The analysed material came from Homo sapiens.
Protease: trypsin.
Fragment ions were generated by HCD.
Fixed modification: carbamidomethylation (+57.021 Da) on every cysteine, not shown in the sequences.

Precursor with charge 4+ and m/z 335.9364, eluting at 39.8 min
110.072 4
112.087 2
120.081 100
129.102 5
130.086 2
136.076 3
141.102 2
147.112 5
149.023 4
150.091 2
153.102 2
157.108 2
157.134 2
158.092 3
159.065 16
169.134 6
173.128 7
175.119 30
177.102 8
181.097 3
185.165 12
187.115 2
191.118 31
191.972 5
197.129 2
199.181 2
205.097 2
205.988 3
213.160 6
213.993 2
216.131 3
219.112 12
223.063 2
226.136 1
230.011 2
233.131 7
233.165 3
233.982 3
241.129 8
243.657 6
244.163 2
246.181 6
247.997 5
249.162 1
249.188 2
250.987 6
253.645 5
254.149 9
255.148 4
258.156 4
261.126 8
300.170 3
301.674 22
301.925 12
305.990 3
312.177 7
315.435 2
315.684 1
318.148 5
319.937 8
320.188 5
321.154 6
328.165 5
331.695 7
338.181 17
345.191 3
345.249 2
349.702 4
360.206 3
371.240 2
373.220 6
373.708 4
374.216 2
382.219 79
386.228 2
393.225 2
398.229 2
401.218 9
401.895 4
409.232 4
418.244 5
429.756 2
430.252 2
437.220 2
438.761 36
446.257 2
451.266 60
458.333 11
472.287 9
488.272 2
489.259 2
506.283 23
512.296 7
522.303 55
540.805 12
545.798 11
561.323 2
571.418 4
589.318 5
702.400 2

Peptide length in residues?
A total of 11 residues.

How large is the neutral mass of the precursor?
1339.716 Da, calculated as (m/z − 1.00728) × 4.

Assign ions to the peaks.
| m/z | ion |
|---|---|
| 110.072 | imm(H) |
| 112.087 | imm(R-NH3) |
| 120.081 | imm(F) |
| 157.108 | y1-H2O |
| 158.092 | y1-NH3 |
| 175.119 | y1 |
| 177.102 | internal-GF-CO |
| 197.129 | b2-CH4SO |
| 205.097 | internal-GF |
| 233.131 | a2 |
| 253.645 | y4++ |
| 254.149 | b3-CH4SO |
| 255.148 | y6+++ |
| 258.156 | internal-TR |
| 261.126 | b2 |
| 312.177 | y2 |
| 318.148 | b3 |
| 319.937 | prec-CH4SO++++ |
| 320.188 | prec-CH4SO++++ M+1 |
| 331.695 | y5++ |
| 371.240 | internal-ITR |
| 373.708 | y6-NH3++ |
| 382.219 | y6++ |
| 401.218 | b4-CH4SO |
| 409.232 | y3 |
| 429.756 | y7-H2O++ |
| 430.252 | y7-NH3++ |
| 438.761 | y7++ |
| 488.272 | y4-H2O |
| 489.259 | y4-NH3 |
| 506.283 | y4 |
| 512.296 | y8++ |
| 540.805 | y9++ |

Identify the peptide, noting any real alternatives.
M[+15.9949]LGFITRPPHR - 99%

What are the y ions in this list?
y1, y2, y3, y4, y5, y6, y7, y8 and y9.

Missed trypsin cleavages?
No site was missed.